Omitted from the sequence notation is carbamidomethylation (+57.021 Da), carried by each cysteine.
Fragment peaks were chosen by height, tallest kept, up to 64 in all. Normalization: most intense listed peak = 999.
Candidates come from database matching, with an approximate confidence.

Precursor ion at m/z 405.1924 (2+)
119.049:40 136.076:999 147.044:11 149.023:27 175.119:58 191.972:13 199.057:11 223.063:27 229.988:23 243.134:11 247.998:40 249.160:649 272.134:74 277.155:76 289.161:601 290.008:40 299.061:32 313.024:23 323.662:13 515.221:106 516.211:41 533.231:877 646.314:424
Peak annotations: 175.119 -> y1+ | 289.161 -> y2+ | 533.231 -> y4+ | 646.314 -> y5+ | 323.662 -> y5++ | 277.155 -> b2+ | 272.134 -> y2-NH3+ | 515.221 -> y4-H2O+ | 516.211 -> y4-NH3+ | 249.160 -> a2+ | 243.134 -> internal-LE | 136.076 -> imm. Y
Leading candidate: YLEDNR, highly likely, 95%
Mods: none
Formula: C34H52N10O13
Error: -1.6 ppm
Protein: Trehalase (TREH, O43280)
Observed mass: 808.370 Da
Order not fixed by the main ion series: E3-D4

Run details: Sample source (organism): Homo sapiens. enzyme=trypsin. The fragments were produced by HCD.